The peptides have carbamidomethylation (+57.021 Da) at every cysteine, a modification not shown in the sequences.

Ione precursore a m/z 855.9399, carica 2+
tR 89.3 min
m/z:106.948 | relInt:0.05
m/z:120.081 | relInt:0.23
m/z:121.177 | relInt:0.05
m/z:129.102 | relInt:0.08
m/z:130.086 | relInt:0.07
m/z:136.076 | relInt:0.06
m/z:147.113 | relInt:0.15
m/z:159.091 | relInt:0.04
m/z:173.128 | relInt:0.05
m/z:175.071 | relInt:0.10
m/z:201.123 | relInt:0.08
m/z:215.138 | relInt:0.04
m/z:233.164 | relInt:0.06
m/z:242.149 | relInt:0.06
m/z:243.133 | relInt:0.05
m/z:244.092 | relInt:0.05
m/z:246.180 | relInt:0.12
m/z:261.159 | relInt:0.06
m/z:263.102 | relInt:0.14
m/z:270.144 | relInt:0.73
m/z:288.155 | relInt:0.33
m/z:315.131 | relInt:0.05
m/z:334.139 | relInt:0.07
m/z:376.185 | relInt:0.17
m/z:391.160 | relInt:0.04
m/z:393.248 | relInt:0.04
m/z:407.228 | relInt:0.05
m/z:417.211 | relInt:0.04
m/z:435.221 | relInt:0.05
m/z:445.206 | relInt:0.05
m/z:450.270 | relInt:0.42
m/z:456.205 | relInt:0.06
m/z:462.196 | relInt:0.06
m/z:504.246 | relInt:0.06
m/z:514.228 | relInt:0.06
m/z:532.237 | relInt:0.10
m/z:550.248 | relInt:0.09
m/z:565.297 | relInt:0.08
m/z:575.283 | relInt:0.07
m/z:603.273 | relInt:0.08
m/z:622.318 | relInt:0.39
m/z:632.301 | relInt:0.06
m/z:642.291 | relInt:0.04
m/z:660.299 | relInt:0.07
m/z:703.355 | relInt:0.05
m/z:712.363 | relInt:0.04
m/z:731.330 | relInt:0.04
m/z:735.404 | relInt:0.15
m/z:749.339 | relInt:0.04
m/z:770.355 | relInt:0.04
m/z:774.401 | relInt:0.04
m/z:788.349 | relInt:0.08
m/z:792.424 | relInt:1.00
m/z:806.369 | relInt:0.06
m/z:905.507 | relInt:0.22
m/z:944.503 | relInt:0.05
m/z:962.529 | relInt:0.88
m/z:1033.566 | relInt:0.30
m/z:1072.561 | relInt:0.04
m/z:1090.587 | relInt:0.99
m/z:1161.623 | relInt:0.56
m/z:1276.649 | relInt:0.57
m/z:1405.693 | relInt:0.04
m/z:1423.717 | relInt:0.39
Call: SSIFDAGAGIGLGDGFVK 0.99
Formula: C77H119N19O25; Calculated mass: 1709.8625 Da; Mass error: +1.6 ppm; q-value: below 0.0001; From protein: Glyceraldehyde-3-phosphate dehydrogenase (AXG93_4666s1030, A0A176W3A2); Measured neutral mass: 1709.865 Da; Stretches of unproven order: none
Interpreted peaks:
120.081: F immonium
129.102: y1-18
130.086: y1-17
147.113: y1
173.128: int(SI-28)
175.071: b2
201.123: int(SI)
233.164: int(IF-28)
242.149: int(AGI)
244.092: int(DAG)
246.180: y2
261.159: int(IF)
263.102: int(FD)
270.144: b3-18
288.155: b3
315.131: int(DAGA)
334.139: int(FDA)
376.185: int(IFD)
391.160: int(FDAG)
393.248: y3
407.228: a4
417.211: b4-18
435.221: b4
450.270: y4
532.237: b5-18
550.248: b5
565.297: y5
603.273: b6-18
622.318: y6
660.299: b7-18
703.355: y15-18^2
712.363: y15^2
731.330: b8-18
735.404: y7
749.339: b8
788.349: b9-18
792.424: y8
806.369: b9
905.507: y9
962.529: y10
1033.566: y11
1090.587: y12
1161.623: y13
1276.649: y14
1423.717: y15

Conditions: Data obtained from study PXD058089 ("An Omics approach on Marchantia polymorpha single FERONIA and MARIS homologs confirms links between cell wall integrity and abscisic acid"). Sampled organism(s): Marchantia polymorpha. Recorded for this sample: run type: fraction series; material: thallus with rhizoids; pooled conditions: Tak-1, Tak-2, Mpfer-1, Mpmri-1; extract: strong cation exchange fractionation; fraction: SCX fraction 8. For digestion, trypsin was used. Tandem mass spectra were obtained on Q Exactive Plus by means of HCD fragmentation.